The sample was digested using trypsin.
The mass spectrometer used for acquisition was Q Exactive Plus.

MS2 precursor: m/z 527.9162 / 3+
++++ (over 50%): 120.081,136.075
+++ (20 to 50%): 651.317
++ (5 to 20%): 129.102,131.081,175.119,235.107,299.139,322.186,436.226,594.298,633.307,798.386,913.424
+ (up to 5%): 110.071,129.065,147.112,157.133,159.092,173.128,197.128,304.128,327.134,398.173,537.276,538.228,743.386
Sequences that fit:
1) GTYYAIDFGGTNFR (99%)
Mods: none; Molecular formula: C73H100N18O22; Calculated monoisotopic mass: 1580.7260 Da; Error: +0.5 ppm; Matched intensity: 86%; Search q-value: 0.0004; Organism: Plasmodium berghei; Measured neutral mass: 1580.727 Da
Fragment assignments: imm. F (120.08); imm. Y (136.08); y6 (651.32); y5 (594.30); int(YA) (235.11); y1 (175.12); y7 (798.39); y3 (436.23); y2 (322.19); int(YY-28) (299.14); a2 (131.08); y6-18 (633.31); b3-18 (304.13); y4 (537.28); int(YY) (327.13); b5-18 (538.23)